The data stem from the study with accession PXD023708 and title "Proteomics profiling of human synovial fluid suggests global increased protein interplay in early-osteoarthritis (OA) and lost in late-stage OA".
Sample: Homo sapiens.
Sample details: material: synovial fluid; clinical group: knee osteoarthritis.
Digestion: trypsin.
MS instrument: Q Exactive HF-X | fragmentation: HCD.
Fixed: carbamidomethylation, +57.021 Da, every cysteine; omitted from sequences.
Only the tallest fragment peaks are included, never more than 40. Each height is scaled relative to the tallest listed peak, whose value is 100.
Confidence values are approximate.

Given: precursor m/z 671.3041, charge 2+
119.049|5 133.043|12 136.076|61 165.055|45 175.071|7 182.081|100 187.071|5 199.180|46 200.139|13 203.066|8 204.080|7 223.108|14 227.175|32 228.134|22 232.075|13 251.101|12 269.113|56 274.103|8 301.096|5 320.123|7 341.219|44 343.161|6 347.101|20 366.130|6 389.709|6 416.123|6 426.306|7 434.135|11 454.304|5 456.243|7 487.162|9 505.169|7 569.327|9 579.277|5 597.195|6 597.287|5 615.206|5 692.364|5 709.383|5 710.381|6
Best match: LLNLDGTCADSY (0.99)
Mods: only the fixed ones
Molecular formula: C56H88N14O22S
Mass error: +1.4 ppm
Bonds covered: 7 of 11
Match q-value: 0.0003
Source protein: Retinol-binding protein 4 (RBP4, P02753)
Residues: 140-151
Measured neutral mass: 1340.594 Da
Interpreted peaks: 133.043 [C(cam) immonium] | 136.076 [Y immonium] | 175.071 [int. DS-CO] | 182.081 [y1] | 187.071 [int. AD] | 199.180 [a2] | 200.139 [int. LN-CO] | 203.066 [int. DS] | 204.080 [int. CA-CO] | 227.175 [b2] | 228.134 [int. LN] | 232.075 [int. CA] | 251.101 [y2-H2O] | 269.113 [y2] | 274.103 [int. DGT] | 341.219 [b3] | 343.161 [int. NLD] | 347.101 [int. CAD] | 366.130 [y3-H2O] | 426.306 [a4] | 434.135 [int. DGTC] | 454.304 [b4] | 456.243 [int. LNLD] | 569.327 [b5] | 597.195 [y5-H2O] | 615.206 [y5] | 709.383 [b7-H2O]